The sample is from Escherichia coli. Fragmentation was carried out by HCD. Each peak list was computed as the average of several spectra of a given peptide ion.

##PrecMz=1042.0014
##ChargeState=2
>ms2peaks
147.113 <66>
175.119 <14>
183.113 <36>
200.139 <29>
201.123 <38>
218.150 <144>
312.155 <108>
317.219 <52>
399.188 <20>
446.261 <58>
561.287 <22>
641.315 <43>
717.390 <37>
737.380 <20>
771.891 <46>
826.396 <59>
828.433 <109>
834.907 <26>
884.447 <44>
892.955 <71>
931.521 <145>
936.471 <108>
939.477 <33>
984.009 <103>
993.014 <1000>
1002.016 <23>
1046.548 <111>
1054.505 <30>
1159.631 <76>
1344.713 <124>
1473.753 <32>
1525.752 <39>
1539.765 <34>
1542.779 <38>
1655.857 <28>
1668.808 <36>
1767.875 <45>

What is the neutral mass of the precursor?
Result 2081.988 Da; calc: (m/z − 1.00728) × 2.

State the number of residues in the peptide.
The peptide is 18 residues long.

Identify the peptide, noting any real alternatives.
#1 ISELS(+79.97)EGQIDTLRDEVAK - confident, 99%

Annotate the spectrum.
- 993.01: p-H3PO4++
- 931.52: y8
- 218.15: y2
- 1344.71: y12
- 1046.55: y9
- 828.43: y15-H3PO4++
- 312.16: b3-H2O
- 936.47: y17-H3PO4++
- 1159.63: y10
- 892.96: y16-H3PO4++
- 147.11: y1
- 826.40: b8-H3PO4
- 446.26: y4
- 317.22: y3
- 771.89: y14-H3PO4++
- 1767.88: b16-H3PO4
- 884.45: b16-H3PO4++
- 641.32: b6-H3PO4
- 201.12: b2
- 1542.78: y14-H3PO4
- 717.39: y6
- 1668.81: b15-H3PO4
- 183.11: b2-H2O
- 1539.77: b14-H3PO4
- 939.48: b9-H3PO4
- 1473.75: y13
- 1054.51: b10-H3PO4
- 200.14: y2-H2O
- 1655.86: y15-H3PO4
- 834.91: b15-H3PO4++
- 561.29: y5
- 737.38: y13++

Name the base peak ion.
What appears at m/z 993.014 is p-H3PO4++, namely the whole peptide after loss of phosphoric acid.

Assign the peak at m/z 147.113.
It is y1 at m/z 147.113: the last residue (K), charge 1+.